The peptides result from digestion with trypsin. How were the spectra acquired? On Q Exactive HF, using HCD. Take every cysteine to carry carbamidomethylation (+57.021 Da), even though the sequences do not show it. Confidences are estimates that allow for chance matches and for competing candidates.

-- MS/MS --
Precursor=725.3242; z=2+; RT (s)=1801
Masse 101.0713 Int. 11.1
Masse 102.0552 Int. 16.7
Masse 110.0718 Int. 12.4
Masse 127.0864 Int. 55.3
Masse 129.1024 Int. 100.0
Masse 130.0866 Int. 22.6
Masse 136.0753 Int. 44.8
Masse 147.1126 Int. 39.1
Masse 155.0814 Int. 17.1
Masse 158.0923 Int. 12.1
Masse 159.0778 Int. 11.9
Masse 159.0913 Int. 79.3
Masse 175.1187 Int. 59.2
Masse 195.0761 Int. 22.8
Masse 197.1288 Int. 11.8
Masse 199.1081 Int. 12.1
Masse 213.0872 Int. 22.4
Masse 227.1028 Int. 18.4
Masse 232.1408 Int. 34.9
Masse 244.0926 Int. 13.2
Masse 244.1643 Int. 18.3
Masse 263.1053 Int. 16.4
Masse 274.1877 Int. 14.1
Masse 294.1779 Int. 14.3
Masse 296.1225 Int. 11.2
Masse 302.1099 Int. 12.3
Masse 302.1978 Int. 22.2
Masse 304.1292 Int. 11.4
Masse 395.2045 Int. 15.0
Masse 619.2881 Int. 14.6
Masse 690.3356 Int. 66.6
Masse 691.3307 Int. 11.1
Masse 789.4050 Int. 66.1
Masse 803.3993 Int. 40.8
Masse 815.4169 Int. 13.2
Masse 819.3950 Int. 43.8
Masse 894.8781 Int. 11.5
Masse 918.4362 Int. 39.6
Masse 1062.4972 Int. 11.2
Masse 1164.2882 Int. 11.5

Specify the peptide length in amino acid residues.
The peptide has 12 residues.

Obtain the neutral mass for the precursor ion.
With 1.00728 as the proton mass, (m/z − 1.00728) × 2 = 1448.634 Da.

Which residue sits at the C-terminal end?
R = arginine.

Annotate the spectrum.
  175.1187 y1
  395.2045 y3
  619.2881 y5
  690.3356 y6
  789.4050 y7
  918.4362 y8
  158.0923 y1-NH3
  213.0872 b2-H2O
  102.0552 a1
  159.0778 int AS
  110.0718 immonium H
  136.0753 immonium Y
  159.0913 immonium W

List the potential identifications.
1. ETDWEVASHGYR: 0.99